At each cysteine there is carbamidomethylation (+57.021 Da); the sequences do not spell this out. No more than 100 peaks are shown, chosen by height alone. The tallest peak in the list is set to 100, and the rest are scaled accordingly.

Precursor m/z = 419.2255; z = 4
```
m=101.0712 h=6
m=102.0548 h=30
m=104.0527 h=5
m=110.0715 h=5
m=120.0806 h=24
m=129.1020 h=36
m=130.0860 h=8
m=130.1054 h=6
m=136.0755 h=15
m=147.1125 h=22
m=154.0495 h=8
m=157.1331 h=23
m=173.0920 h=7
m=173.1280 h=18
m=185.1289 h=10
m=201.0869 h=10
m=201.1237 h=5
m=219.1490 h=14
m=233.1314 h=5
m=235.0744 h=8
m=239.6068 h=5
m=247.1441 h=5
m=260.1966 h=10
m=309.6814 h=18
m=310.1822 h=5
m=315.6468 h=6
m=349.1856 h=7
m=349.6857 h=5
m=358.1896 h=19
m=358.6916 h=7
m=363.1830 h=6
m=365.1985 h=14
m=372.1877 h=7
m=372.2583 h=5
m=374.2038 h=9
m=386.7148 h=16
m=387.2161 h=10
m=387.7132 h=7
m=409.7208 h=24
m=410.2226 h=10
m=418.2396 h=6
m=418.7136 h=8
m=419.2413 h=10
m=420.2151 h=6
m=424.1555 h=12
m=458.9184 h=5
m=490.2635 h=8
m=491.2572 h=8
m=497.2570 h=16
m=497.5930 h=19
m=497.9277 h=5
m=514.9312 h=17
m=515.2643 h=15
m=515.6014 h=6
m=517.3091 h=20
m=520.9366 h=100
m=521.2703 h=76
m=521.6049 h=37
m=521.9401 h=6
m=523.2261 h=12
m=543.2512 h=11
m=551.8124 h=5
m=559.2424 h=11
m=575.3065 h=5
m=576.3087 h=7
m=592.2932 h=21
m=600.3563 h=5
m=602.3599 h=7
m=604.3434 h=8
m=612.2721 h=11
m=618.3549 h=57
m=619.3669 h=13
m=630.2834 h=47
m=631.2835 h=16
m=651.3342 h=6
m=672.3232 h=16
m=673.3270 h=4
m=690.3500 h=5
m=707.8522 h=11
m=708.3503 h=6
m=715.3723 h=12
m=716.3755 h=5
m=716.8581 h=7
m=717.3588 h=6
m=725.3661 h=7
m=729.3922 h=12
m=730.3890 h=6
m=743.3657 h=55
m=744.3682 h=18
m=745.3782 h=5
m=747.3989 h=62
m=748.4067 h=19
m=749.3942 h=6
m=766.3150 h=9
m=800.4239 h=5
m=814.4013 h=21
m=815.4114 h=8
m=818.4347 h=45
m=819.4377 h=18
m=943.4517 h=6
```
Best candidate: IADRAESLAETVRDK
Confidence: firm
Elemental formula: C69H120N22O26
Calculated mass: 1672.8744 Da
Error: -0.9 ppm
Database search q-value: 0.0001
Order not shown by the fragments: R4-S7, V12-D14
Annotated peaks:
imm. E 102.05
y1-18 129.10
y1-17 130.09
y1-18 isotope 130.11
y1 147.11
a2 157.13
int(AE-28) 173.09
int(SL-28) 173.13
b2 185.13
int(AE) 201.09
int(SL) 201.12
y5^2+ 309.68
y5^2+ isotope 310.18
b7-18^2+ 363.18
y6-18^2+ 365.20
b7^2+ 372.19
y6^2+ 374.20
y7^2+ 409.72
y7^2+ isotope 410.22
y12^3+ 458.92
y13^3+ 497.26
y13^3+ isotope 497.59
y13^3+ 2nd isotope 497.93
y4 517.31
y14^3+ 520.94
y14^3+ isotope 521.27
y14^3+ 2nd isotope 521.60
y14^3+ 3rd isotope 521.94
y5 618.35
a7 715.37
a7 isotope 716.38
y6-18 729.39
y6-18 isotope 730.39
b7 743.37
b7 isotope 744.37
b7 2nd isotope 745.38
y6 747.40
y6 isotope 748.41
y7-18 800.42
y7 818.43
y7 isotope 819.44

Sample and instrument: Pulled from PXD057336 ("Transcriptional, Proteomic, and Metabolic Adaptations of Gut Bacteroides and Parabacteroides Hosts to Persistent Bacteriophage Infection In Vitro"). Peptides were produced with trypsin as the protease. Spectra were recorded on Orbitrap Exploris 480 using HCD fragmentation.